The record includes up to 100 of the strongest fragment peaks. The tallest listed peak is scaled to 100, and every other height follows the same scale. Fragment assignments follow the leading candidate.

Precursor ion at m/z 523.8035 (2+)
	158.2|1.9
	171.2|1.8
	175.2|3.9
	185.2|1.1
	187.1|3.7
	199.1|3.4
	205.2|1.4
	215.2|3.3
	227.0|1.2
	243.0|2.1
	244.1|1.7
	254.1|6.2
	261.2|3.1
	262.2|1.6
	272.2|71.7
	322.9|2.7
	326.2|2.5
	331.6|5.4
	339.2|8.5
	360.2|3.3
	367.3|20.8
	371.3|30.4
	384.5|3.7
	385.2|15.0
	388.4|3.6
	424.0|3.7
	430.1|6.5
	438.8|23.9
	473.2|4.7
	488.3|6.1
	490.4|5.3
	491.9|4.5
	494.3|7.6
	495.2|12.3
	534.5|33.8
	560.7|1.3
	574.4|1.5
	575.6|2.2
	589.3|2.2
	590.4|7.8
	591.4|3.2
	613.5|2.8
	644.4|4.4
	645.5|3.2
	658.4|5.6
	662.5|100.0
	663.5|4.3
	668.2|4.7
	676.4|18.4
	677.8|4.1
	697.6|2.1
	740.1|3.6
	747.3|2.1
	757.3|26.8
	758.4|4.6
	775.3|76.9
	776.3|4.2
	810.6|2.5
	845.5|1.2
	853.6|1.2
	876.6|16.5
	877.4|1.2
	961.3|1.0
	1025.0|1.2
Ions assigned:
  175.2 y1
  272.2 y2 or b3
  367.3 b4-H2O
  371.3 y3
  385.2 b4
  438.8 y7^2
  495.2 b5-H2O or y8^2
  534.5 y4
  644.4 y5-H2O
  658.4 b6-H2O
  662.5 y5
  663.5 y5 M+1
  676.4 b6
  757.3 b7-H2O
  775.3 y6
  776.3 y6 M+1
  876.6 y7
  877.4 y7 M+1
Interpretation: GITIQYVPR
ID confidence: 99%
Cleavages seen: 6 of 8
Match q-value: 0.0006
Protein match: Putative TrmH family tRNA/rRNA methyltransferase YacO (yacO, Q06753)
Precursor neutral mass: 1045.592 Da
Peptide ends: one end was not made by the enzyme
Residues the ladder does not order: G1-I2, V7-P8

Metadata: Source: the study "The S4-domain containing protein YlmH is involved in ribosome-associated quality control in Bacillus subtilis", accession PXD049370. Taxonomy: Bacillus subtilis subsp. subtilis str. 168. The sample: strain: 168; material: cells; medium: LB; extract: anti-FLAG affinity pull-down, in-gel tryptic digest. Digest: trypsin. MS/MS acquired on Q Exactive Plus. The fragment scans are low resolution (about ±0.5 m/z).